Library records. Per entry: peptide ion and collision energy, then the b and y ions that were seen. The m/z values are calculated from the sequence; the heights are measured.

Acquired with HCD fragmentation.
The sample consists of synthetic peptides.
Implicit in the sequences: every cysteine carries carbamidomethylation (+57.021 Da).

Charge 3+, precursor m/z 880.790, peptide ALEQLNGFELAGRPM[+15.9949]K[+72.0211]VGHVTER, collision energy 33
<pre>
1043.529 : 10000 "y(18)^2"
986.507 : 6694 "y(17)^2"
1100.071 : 5254 "y(19)^2"
185.128 : 5200 "b(2)"
884.462 : 3914 "y(15)^2"
819.941 : 3147 "y(14)^2"
763.399 : 2683 "y(13)^2"
727.880 : 2681 "y(12)^2"
175.119 : 2479 "y(1)"
1228.621 : 2079 "y(21)^2"
957.996 : 2008 "y(16)^2"
442.230 : 1986 "b(4)"
314.171 : 1973 "b(3)"
1164.100 : 1527 "y(20)^2"
555.314 : 972 "b(5)"
698.358 : 889 "y(6)"
1241.631 : 842 "y(10)"
699.370 : 643 "y(11)^2"
797.426 : 536 "y(7)"
405.209 : 450 "y(3)"
997.543 : 381 "y(8)"
1115.573 : 365 "b(10)"
304.162 : 272 "y(2)"
621.319 : 265 "y(10)^2"
1243.632 : 224 "b(12)"
726.378 : 207 "b(7)"
504.278 : 204 "y(4)"
1399.733 : 202 "b(13)"
641.337 : 196 "y(5)"
669.357 : 144 "b(6)"
</pre>

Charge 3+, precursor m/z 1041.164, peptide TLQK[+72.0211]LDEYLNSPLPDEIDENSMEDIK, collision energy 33
<pre>
147.113 : 10000 "y(1)"
1080.451 : 8398 "y(9)"
900.457 : 7964 "b(15)^2"
1534.658 : 5820 "y(13)"
215.139 : 5747 "b(2)"
1063.531 : 5669 "b(8)"
965.424 : 5283 "y(8)"
260.197 : 4451 "y(2)"
272.160 : 3792 "b(4)^2"
</pre>

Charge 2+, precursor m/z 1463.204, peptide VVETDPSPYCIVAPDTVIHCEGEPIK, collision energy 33
<pre>
1494.726 : 10000 "y(13)"
1565.763 : 6880 "y(14)"
969.446 : 6431 "y(8)"
1664.831 : 4141 "y(15)"
832.387 : 4077 "y(7)"
199.144 : 3750 "b(2)"
357.250 : 3557 "y(3)"
1082.530 : 2678 "y(9)"
1282.646 : 2449 "y(11)"
544.261 : 2079 "b(5)"
328.187 : 1808 "b(3)"
672.356 : 1235 "y(6)"
1099.535 : 999 "y(19)^2"
543.314 : 991 "y(5)"
1777.915 : 989 "y(16)"
1191.577 : 941 "y(21)^2"
429.234 : 868 "b(4)"
147.113 : 788 "y(1)"
988.462 : 726 "b(9)"
1192.051 : 684 "b(21)^2"
1937.946 : 679 "y(17)"
1148.493 : 657 "b(10)"
1397.673 : 638 "y(12)"
260.197 : 608 "y(2)"
</pre>

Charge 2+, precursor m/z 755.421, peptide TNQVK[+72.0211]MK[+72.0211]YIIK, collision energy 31
<pre>
147.113 : 10000 "y(1)"
260.197 : 4756 "y(2)"
344.156 : 4756 "b(3)"
1067.617 : 3152 "y(7)"
216.098 : 3064 "b(2)"
867.501 : 2454 "y(6)"
1250.645 : 2190 "b(9)"
736.460 : 1838 "y(5)"
373.281 : 1803 "y(3)"
1166.685 : 1324 "y(8)"
536.344 : 816 "y(4)"
434.254 : 673 "y(6)^2"
534.312 : 481 "y(7)^2"
1363.729 : 79 "b(10)"
774.381 : 78 "b(6)"
</pre>

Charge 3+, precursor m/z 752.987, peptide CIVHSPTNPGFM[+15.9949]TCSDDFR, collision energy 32
<pre>
322.187 : 10000 "y(2)"
175.119 : 4688 "y(1)"
552.241 : 2333 "y(4)"
639.273 : 2211 "y(5)"
532.253 : 1221 "b(10)^2"
437.214 : 1077 "y(3)"
1251.477 : 1069 "y(10)"
1063.499 : 645 "b(10)"
830.840 : 450 "y(14)^2"
510.249 : 446 "b(4)"
731.790 : 434 "y(12)^2"
255.628 : 247 "b(4)^2"
853.360 : 215 "b(15)^2"
219.111 : 144 "y(3)^2"
626.242 : 55 "y(10)^2"
</pre>

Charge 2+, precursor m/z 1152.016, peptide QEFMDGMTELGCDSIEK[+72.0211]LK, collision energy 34
<pre>
405.177 : 10000 "b(3)"
258.108 : 9219 "b(2)"
789.472 : 8120 "y(6)"
460.313 : 7842 "y(3)"
589.356 : 6929 "y(4)"
1652.787 : 6616 "y(14)"
147.113 : 5146 "y(1)"
260.197 : 3940 "y(2)"
</pre>

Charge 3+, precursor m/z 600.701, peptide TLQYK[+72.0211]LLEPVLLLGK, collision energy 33
<pre>
739.508 : 10000 "y(7)"
370.257 : 3760 "y(7)^2"
543.386 : 2979 "y(5)"
317.218 : 2859 "y(3)"
706.377 : 2483 "b(5)"
819.461 : 2297 "b(6)"
430.302 : 2139 "y(4)"
204.134 : 1774 "y(2)"
868.550 : 1681 "y(8)"
343.198 : 1659 "b(3)"
215.139 : 1478 "b(2)"
642.455 : 1456 "y(6)"
506.261 : 986 "b(4)"
981.634 : 721 "y(9)"
353.692 : 635 "b(5)^2"
147.113 : 602 "y(1)"
932.545 : 379 "b(7)"
1094.718 : 256 "y(10)"
</pre>

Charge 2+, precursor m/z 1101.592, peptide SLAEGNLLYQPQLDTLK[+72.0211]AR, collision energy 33
<pre>
1113.626 : 10000 "y(9)"
1404.748 : 5146 "y(11)"
1517.832 : 2524 "y(12)"
1241.685 : 2434 "y(10)"
660.404 : 2119 "y(5)"
175.119 : 1287 "y(1)"
685.352 : 1017 "b(7)"
201.123 : 756 "b(2)"
775.431 : 696 "y(6)"
1630.916 : 645 "y(13)"
246.156 : 480 "y(2)"
888.515 : 457 "y(7)"
272.160 : 448 "b(3)"
572.267 : 381 "b(6)"
1801.981 : 287 "y(15)"
446.272 : 286 "y(3)"
1016.573 : 281 "y(8)"
559.356 : 233 "y(4)"
1744.959 : 217 "y(14)"
961.499 : 157 "b(9)"
401.203 : 147 "b(4)"
458.225 : 125 "b(5)"
</pre>

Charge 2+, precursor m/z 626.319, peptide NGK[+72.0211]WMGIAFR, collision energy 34
<pre>
880.450 : 10000 "y(7)"
372.188 : 5596 "b(3)"
694.370 : 5308 "y(6)"
563.330 : 4768 "y(5)"
175.119 : 2517 "y(1)"
393.224 : 1572 "y(3)"
506.309 : 616 "y(4)"
322.187 : 595 "y(2)"
172.072 : 590 "b(2)"
558.267 : 307 "b(4)"
1137.587 : 216 "y(9)"
689.308 : 167 "b(5)"
345.157 : 126 "b(5)^2"
</pre>

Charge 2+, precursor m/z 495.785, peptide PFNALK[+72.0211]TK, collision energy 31
<pre>
746.441 : 10000 "y(6)"
893.509 : 7886 "y(7)"
245.128 : 7168 "b(2)"
448.277 : 3677 "y(3)"
632.398 : 2654 "y(5)"
359.171 : 2382 "b(3)"
147.113 : 2333 "y(1)"
561.361 : 1931 "y(4)"
430.208 : 1584 "b(4)"
248.160 : 1573 "y(2)"
447.258 : 473 "y(7)^2"
543.293 : 381 "b(5)"
372.208 : 199 "b(6)^2"
743.409 : 72 "b(6)"
</pre>

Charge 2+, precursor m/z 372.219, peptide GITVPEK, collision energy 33
<pre>
373.208 : 10000 "y(3)"
147.113 : 1595 "y(1)"
276.155 : 1256 "y(2)"
171.113 : 950 "b(2)"
573.324 : 764 "y(5)"
472.277 : 496 "y(4)"
272.160 : 189 "b(3)"
</pre>

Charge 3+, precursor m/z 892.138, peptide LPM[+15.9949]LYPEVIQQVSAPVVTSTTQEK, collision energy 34
<pre>
893.457 : 10000 "y(8)"
1089.579 : 7673 "y(10)"
959.491 : 7305 "b(8)"
147.113 : 6128 "y(1)"
992.526 : 3515 "y(9)"
634.327 : 3237 "b(5)"
860.422 : 3190 "b(7)"
1247.648 : 3135 "y(12)"
1072.575 : 2981 "b(9)"
794.389 : 2885 "y(7)"
358.180 : 1872 "b(3)"
211.144 : 1810 "b(2)"
1160.616 : 1704 "y(11)"
693.341 : 1223 "y(6)"
</pre>

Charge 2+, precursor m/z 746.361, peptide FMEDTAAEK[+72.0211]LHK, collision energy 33
<pre>
147.113 : 10000 "y(1)"
1213.606 : 7686 "y(10)"
797.452 : 5327 "y(6)"
868.489 : 5039 "y(7)"
969.536 : 4792 "y(8)"
1084.563 : 4539 "y(9)"
284.172 : 4355 "y(2)"
279.116 : 4282 "b(2)"
597.372 : 4221 "y(4)"
726.414 : 3040 "y(5)"
397.256 : 2472 "y(3)"
672.827 : 1448 "y(11)^2"
542.785 : 1151 "y(9)^2"
</pre>

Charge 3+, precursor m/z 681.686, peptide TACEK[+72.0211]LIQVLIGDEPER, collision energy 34
<pre>
702.305 : 10000 "y(6)"
815.389 : 6958 "y(7)"
530.257 : 4963 "y(4)"
928.473 : 3921 "y(8)"
401.214 : 2568 "y(3)"
175.119 : 2125 "y(1)"
1027.542 : 1517 "y(9)"
645.284 : 1465 "y(5)"
1155.600 : 583 "y(10)"
173.092 : 519 "b(2)"
</pre>